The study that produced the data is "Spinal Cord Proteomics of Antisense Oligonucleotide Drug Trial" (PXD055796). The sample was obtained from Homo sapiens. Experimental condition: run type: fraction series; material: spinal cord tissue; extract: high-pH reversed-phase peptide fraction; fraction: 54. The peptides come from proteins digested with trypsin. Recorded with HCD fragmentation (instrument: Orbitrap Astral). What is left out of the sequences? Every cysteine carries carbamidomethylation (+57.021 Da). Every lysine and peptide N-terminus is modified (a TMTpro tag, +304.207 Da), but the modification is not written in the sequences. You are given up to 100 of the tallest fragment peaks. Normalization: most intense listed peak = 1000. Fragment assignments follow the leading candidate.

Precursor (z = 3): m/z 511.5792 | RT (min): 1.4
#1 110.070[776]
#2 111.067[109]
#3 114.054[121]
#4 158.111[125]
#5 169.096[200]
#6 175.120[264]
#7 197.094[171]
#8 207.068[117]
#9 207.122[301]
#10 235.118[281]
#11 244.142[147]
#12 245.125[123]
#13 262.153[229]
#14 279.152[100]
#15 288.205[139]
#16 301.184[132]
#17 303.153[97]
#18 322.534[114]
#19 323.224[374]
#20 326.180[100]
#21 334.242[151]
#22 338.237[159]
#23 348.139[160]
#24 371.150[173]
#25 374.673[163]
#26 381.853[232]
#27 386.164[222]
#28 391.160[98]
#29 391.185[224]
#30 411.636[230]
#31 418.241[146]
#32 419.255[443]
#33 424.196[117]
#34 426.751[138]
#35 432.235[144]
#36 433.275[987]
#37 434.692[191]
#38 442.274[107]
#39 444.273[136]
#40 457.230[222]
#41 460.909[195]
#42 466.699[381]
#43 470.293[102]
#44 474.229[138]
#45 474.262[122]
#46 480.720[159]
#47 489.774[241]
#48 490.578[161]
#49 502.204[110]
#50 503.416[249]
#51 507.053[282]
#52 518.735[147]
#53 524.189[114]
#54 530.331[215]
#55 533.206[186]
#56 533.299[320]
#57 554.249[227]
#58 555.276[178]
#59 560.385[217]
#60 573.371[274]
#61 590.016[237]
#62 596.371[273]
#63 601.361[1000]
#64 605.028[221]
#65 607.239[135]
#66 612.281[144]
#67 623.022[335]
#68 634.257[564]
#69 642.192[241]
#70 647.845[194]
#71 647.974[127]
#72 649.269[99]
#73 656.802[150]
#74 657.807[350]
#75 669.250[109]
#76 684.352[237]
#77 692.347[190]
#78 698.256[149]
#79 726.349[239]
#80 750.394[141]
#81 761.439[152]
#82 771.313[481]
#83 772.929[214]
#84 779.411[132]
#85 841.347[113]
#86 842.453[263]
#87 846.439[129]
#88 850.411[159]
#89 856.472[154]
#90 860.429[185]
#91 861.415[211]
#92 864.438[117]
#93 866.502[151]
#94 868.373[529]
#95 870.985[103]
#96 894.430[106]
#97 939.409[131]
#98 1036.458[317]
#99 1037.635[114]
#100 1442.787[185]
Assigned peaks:
* 601.36 = b4
* 433.28 = b2
* 110.07 = Imm-H
* 868.37 = y7-CH4SO
* 1036.46 = y9-CH4SO
* 573.37 = a4
* 175.12 = y1
* 262.15 = y2
* 530.33 = b3
* 334.24 = a1
* 698.26 = y5
* 244.14 = y2-H2O
* 418.24 = b6^2
* 474.23 = y4-CH4SO
* 939.41 = y8-CH4SO
* 245.13 = y2-NH3
* 502.20 = y8^2
First choice: GAPAPHCEM(ox)SR
Conf.: 0.99
PTMs: oxidation on M9
Monoisotopic mass: 1531.7196 Da
Error: -2.5 ppm
Backbone bonds with an ion: 6 of 10
Protein match: Tapasin (TAPBP, O15533)
Precursor neutral mass: 1531.716 Da
Stretches of unproven order: G1-A2, P5-H6, C7-M9